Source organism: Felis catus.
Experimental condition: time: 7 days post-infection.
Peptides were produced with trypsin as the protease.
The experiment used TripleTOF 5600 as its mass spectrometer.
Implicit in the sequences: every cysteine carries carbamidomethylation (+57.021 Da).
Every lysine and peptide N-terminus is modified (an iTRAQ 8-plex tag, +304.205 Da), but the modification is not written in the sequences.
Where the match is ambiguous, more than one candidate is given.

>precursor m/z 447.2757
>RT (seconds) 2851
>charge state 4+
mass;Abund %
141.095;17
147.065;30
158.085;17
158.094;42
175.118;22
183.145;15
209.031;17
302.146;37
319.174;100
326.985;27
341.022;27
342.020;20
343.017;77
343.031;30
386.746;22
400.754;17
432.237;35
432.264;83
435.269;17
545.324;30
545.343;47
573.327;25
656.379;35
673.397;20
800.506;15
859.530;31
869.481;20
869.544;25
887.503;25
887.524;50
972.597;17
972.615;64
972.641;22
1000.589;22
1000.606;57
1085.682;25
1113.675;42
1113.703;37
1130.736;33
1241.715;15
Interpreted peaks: 175.12 (y1), 319.17 (y3), 432.26 (y4), 545.34 (y5), 673.40 (y6), 800.51 (b4), 400.75 (b4++), 887.52 (b5), 1000.61 (b6), 1113.70 (b7), 158.09 (y1-NH3), 302.15 (y3-NH3), 656.38 (y6-NH3), 573.33 (b2-NH3), 435.27 (b5-H2O++), 859.53 (a5), 972.62 (a6)
Best hit: ERPLSLLQLLGSR 0.99
Formula: C72[13C]7H140N23[15N]O22
Calculated monoisotopic mass: 1785.0779 Da
Precursor error: -2.4 ppm